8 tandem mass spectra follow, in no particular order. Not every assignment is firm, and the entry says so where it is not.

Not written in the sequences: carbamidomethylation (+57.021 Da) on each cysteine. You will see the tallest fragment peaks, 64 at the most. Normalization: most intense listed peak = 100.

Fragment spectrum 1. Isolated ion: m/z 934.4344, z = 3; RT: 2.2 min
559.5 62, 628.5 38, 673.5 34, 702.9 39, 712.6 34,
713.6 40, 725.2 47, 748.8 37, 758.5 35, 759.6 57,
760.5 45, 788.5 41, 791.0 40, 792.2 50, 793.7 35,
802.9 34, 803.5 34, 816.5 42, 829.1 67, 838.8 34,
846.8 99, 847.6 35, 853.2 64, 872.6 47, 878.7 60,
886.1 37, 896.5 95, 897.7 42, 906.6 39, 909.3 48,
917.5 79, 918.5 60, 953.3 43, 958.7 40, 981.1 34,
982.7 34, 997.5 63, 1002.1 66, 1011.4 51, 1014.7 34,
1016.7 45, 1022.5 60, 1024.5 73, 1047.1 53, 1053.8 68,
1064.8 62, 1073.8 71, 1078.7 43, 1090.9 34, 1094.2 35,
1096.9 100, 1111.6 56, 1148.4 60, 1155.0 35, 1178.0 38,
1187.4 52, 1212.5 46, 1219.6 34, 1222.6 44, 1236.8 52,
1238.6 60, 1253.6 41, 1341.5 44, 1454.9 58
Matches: not identified

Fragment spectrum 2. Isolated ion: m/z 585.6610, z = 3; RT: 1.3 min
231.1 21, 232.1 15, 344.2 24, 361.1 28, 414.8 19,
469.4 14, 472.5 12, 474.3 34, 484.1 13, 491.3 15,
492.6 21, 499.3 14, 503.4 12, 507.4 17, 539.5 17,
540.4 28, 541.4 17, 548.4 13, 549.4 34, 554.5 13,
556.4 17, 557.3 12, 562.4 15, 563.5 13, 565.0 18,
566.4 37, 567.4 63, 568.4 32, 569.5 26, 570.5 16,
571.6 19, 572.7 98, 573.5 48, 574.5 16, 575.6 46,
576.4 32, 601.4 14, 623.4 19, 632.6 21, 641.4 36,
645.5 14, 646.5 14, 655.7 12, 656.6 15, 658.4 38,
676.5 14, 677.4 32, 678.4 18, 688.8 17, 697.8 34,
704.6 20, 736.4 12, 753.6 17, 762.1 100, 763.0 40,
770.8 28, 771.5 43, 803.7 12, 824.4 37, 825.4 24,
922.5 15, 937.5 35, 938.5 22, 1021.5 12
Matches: none found

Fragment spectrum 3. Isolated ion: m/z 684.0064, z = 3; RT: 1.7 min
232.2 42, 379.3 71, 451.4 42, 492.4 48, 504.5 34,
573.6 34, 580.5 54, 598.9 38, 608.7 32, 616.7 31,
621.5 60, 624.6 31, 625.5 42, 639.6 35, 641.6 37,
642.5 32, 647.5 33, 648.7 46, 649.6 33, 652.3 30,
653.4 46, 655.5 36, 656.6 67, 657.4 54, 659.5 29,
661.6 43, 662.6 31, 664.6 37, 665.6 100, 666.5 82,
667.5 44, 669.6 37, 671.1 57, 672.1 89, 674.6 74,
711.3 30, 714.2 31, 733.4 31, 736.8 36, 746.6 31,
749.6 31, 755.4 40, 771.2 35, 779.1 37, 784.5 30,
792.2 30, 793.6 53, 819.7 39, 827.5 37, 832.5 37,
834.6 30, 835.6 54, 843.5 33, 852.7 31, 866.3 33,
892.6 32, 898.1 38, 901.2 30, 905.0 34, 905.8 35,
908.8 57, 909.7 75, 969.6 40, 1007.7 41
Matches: unidentified

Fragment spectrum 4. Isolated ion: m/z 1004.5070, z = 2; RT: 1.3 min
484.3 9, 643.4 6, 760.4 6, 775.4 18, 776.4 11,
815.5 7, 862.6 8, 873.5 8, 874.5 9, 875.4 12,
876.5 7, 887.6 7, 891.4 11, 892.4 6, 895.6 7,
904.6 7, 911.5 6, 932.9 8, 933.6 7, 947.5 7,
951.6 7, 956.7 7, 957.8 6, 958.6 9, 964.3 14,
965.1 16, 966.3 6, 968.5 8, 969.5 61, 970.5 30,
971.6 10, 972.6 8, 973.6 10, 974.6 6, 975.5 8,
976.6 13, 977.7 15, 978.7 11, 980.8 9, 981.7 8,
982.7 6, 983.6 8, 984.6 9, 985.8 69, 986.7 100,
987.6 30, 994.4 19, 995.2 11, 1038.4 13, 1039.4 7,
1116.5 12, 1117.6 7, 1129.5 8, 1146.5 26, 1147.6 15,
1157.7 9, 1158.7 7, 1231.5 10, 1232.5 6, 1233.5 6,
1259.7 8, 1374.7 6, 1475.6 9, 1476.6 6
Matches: unknown

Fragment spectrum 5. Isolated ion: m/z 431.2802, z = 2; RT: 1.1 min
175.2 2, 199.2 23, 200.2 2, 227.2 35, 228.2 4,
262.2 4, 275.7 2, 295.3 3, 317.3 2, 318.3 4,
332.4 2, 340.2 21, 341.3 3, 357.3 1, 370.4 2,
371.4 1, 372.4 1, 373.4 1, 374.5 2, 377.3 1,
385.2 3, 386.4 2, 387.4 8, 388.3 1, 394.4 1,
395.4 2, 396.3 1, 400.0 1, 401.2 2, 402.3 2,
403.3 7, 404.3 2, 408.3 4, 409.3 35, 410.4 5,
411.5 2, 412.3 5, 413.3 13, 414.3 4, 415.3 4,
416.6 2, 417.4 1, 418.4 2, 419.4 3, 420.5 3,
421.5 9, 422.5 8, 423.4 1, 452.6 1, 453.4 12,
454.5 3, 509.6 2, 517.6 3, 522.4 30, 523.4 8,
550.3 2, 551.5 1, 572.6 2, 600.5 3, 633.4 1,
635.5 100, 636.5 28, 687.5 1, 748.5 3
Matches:
* LLLLFSR (prob. 90%)
Precursor mass error: -2.9 ppm
Share of listed intensity explained: 69%
Interpreted peaks:
175.2 2 ?, 199.2 23 a2+, 200.2 2 ?, 227.2 35 b2+, 228.2 4 ?,
262.2 4 y2+, 275.7 2 ?, 295.3 3 ?, 317.3 2 ?, 318.3 4 y5++,
332.4 2 ?, 340.2 21 b3+, 341.3 3 ?, 357.3 1 ?, 370.4 2 ?,
371.4 1 ?, 372.4 1 ?, 373.4 1 ?, 374.5 2 ?, 377.3 1 ?,
385.2 3 ?, 386.4 2 ?, 387.4 8 ?, 388.3 1 ?, 394.4 1 ?,
395.4 2 ?, 396.3 1 ?, 400.0 1 ?, 401.2 2 ?, 402.3 2 ?,
403.3 7 ?, 404.3 2 ?, 408.3 4 ?, 409.3 35 y3+, 410.4 5 y3+ 13C,
411.5 2 ?, 412.3 5 ?, 413.3 13 ?, 414.3 4 ?, 415.3 4 ?,
416.6 2 ?, 417.4 1 ?, 418.4 2 ?, 419.4 3 ?, 420.5 3 ?,
421.5 9 ?, 422.5 8 ?, 423.4 1 ?, 452.6 1 ?, 453.4 12 b4+,
454.5 3 b4+ 13C, 509.6 2 ?, 517.6 3 ?, 522.4 30 y4+, 523.4 8 y4+ 13C,
550.3 2 ?, 551.5 1 ?, 572.6 2 ?, 600.5 3 b5+, 633.4 1 ?,
635.5 100 y5+, 636.5 28 y5+ 13C, 687.5 1 ?, 748.5 3 y6+

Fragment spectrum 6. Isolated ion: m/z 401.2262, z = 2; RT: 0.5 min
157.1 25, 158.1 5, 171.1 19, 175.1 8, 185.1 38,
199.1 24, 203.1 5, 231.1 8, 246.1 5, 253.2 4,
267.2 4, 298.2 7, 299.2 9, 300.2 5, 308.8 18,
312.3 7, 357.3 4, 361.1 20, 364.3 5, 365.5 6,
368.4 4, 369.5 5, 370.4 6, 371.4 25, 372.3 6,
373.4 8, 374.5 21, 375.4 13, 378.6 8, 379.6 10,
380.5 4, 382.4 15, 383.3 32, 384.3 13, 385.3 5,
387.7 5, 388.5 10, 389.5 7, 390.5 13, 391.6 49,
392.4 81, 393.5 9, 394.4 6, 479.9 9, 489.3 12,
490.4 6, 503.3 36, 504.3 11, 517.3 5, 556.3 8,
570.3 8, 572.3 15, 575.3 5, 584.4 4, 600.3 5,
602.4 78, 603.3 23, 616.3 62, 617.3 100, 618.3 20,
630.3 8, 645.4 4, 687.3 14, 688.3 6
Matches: no peptide assigned

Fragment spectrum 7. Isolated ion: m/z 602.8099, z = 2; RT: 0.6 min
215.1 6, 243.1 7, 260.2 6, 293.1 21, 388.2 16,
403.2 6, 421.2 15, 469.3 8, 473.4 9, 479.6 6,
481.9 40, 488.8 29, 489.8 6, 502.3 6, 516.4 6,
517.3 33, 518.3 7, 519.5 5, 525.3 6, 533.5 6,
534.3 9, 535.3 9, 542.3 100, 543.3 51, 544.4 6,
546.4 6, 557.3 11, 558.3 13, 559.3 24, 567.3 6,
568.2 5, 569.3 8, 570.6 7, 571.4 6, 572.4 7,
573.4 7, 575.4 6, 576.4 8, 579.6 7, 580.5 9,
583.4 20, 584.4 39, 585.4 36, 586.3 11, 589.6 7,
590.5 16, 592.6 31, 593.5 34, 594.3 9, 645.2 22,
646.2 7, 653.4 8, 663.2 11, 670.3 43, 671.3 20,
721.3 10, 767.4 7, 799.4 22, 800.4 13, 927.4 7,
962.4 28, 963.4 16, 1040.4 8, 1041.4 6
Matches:
* EIYEQPNAIK (prob. 90%)
Precursor mass error: -6.9 ppm
Share of listed intensity explained: 46%
Interpreted peaks:
215.1 6 a2+, 243.1 7 b2+, 260.2 6 y2+, 293.1 21 ?, 388.2 16 b3-H2O+,
403.2 6 ?, 421.2 15 ?, 469.3 8 ?, 473.4 9 ?, 479.6 6 ?,
481.9 40 y8++, 488.8 29 ?, 489.8 6 ?, 502.3 6 ?, 516.4 6 ?,
517.3 33 b4-H2O+, 518.3 7 b4-H2O+ 13C, 519.5 5 ?, 525.3 6 y5-NH3+, 533.5 6 ?,
534.3 9 ?, 535.3 9 ?, 542.3 100 y5+, 543.3 51 ?, 544.4 6 ?,
546.4 6 ?, 557.3 11 ?, 558.3 13 ?, 559.3 24 ?, 567.3 6 ?,
568.2 5 ?, 569.3 8 ?, 570.6 7 ?, 571.4 6 ?, 572.4 7 ?,
573.4 7 ?, 575.4 6 ?, 576.4 8 ?, 579.6 7 ?, 580.5 9 ?,
583.4 20 ?, 584.4 39 ?, 585.4 36 ?, 586.3 11 ?, 589.6 7 ?,
590.5 16 ?, 592.6 31 ?, 593.5 34 prec-H2O++, 594.3 9 ?, 645.2 22 b5-H2O+,
646.2 7 ?, 653.4 8 y6-NH3+, 663.2 11 b5+, 670.3 43 y6+, 671.3 20 y6+ 13C,
721.3 10 ?, 767.4 7 ?, 799.4 22 y7+, 800.4 13 y7+ 13C, 927.4 7 b8-H2O+,
962.4 28 y8+, 963.4 16 y8+ 13C, 1040.4 8 b9-H2O+, 1041.4 6 ?

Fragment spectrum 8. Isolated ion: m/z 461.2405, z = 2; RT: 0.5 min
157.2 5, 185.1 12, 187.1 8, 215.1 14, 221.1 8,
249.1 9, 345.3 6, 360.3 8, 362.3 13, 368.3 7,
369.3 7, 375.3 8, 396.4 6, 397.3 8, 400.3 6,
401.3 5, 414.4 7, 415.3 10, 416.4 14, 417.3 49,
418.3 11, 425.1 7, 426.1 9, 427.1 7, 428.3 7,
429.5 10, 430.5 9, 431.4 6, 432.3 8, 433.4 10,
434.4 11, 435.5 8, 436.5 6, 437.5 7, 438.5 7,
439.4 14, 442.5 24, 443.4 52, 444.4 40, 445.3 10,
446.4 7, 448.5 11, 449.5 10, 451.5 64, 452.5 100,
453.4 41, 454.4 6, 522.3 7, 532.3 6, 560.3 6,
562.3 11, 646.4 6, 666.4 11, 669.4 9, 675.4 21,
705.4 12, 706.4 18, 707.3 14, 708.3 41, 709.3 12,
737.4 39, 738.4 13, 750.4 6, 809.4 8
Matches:
* LAAGSFEAR (prob. 30%)
Interpreted peaks:
157.2 5 ?, 185.1 12 b2+, 187.1 8 ?, 215.1 14 ?, 221.1 8 ?,
249.1 9 ?, 345.3 6 ?, 360.3 8 ?, 362.3 13 ?, 368.3 7 ?,
369.3 7 y7++, 375.3 8 y3+, 396.4 6 ?, 397.3 8 ?, 400.3 6 b5+,
401.3 5 ?, 414.4 7 ?, 415.3 10 ?, 416.4 14 ?, 417.3 49 ?,
418.3 11 ?, 425.1 7 ?, 426.1 9 ?, 427.1 7 ?, 428.3 7 ?,
429.5 10 ?, 430.5 9 ?, 431.4 6 ?, 432.3 8 ?, 433.4 10 ?,
434.4 11 ?, 435.5 8 ?, 436.5 6 ?, 437.5 7 ?, 438.5 7 ?,
439.4 14 ?, 442.5 24 ?, 443.4 52 ?, 444.4 40 ?, 445.3 10 ?,
446.4 7 ?, 448.5 11 ?, 449.5 10 ?, 451.5 64 ?, 452.5 100 prec-H2O++,
453.4 41 ?, 454.4 6 ?, 522.3 7 y4+, 532.3 6 ?, 560.3 6 ?,
562.3 11 ?, 646.4 6 ?, 666.4 11 y6+, 669.4 9 ?, 675.4 21 ?,
705.4 12 ?, 706.4 18 ?, 707.3 14 ?, 708.3 41 ?, 709.3 12 ?,
737.4 39 y7+, 738.4 13 y7+ 13C, 750.4 6 ?, 809.4 8 ?

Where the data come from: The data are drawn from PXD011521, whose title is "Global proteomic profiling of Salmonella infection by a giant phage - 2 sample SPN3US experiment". Proteins were subjected to digestion with trypsin. What were the spectra measured on? LTQ Orbitrap Velos. Expect fragment mass errors of up to 0.5 m/z.